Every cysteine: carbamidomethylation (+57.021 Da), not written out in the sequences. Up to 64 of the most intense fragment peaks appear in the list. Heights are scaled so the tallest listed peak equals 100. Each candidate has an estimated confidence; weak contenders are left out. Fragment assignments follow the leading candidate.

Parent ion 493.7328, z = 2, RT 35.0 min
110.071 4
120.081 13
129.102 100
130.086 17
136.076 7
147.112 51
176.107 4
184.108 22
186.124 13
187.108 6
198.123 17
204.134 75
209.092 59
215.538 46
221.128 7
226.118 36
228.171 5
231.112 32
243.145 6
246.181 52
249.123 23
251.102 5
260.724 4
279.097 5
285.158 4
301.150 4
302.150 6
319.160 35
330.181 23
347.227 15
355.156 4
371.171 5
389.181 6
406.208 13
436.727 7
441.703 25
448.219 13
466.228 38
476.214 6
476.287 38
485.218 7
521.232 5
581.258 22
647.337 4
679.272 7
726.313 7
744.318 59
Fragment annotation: 129.102: y_1-H2O | 204.134: y_2 | 744.318: y_6 | 147.112: y_1 | 466.228: y_4 | 226.118: b_2-NH3 | 319.160: y_3 | 581.258: y_5 | 130.086: y_1-NH3 | 120.081: imm F | 406.208: b_3 | 448.219: y_4-H2O | 186.124: y_2-H2O | 485.218: precursor-NH3(2+) | 136.076: imm Y | 726.313: y_6-H2O | 187.108: y_2-NH3 | 389.181: b_3-NH3 | 243.145: b_2 | 279.097: int(YD) | 251.102: int(YD-CO) | 521.232: b_4 | 301.150: y_3-H2O
Call: NKYDFN[+0.9840]GK (confident, 99%)
Mods: deamidation on N6
Formula: C44H63N11O15
Calculated mass: 985.4505 Da
Precursor error: +0.5 ppm
Intensity explained: 56%
Backbone bonds with an ion: 6 of 7
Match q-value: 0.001
Measured neutral mass: 985.451 Da

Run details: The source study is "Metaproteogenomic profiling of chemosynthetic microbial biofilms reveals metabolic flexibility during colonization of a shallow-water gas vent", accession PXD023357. Sample conditions: organism: microbial mat metagenome (Epsilon- and Gammaproteobacteria); material: filamentous microbial biofilm; setting: shallow-water marine gas vent, about 3 m depth; extract: total protein, Laemmli buffer and urea, in-gel trypsin digest; method: label-free nanoLC-MS/MS, C18, Q Exactive HF, data-dependent acquisition. Protease for the digest: trypsin.